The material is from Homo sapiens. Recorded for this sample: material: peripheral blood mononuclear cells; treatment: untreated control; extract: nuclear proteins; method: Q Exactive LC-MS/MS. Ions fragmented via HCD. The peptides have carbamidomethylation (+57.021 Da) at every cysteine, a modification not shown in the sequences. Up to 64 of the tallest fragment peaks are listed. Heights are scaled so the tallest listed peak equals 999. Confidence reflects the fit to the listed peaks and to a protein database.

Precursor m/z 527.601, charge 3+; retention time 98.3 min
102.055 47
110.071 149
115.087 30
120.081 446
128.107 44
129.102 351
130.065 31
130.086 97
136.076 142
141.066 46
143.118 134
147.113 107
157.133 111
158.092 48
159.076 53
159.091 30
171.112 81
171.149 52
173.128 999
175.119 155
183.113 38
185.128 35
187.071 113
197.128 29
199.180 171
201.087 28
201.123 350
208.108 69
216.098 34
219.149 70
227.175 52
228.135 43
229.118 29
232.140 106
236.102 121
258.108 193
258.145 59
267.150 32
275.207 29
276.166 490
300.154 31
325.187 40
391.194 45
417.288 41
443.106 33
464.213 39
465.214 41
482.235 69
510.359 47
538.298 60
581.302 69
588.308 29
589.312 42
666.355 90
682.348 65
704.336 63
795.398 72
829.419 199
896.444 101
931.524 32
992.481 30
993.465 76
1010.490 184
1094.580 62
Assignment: SLADAINTEFKN(deam)TR (0.99)
Backbone bonds with an ion: 8 of 13
Source protein: Vimentin (VIM, P08670)
Organism: Homo sapiens
Measured neutral mass: 1579.781 Da
Residues the ladder does not order: S1-L2, A3-I6, F10-K11
Assignments: 102.06 [imm(E)], 120.08 [imm(F)], 157.13 [int LA-CO], 158.09 [y1-NH3], 159.08 [int AD-CO], 173.13 [a2], 175.12 [y1], 183.11 [b2-H2O], 185.13 [int LA], 187.07 [int AD], 201.12 [b2], 216.10 [int NT], 228.14 [int IN], 258.11 [int ADA], 276.17 [y2], 300.15 [int LAD], 391.19 [y3], 666.36 [y5], 795.40 [y6], 896.44 [y7], 992.48 [y8-H2O], 993.47 [y8-NH3], 1010.49 [y8]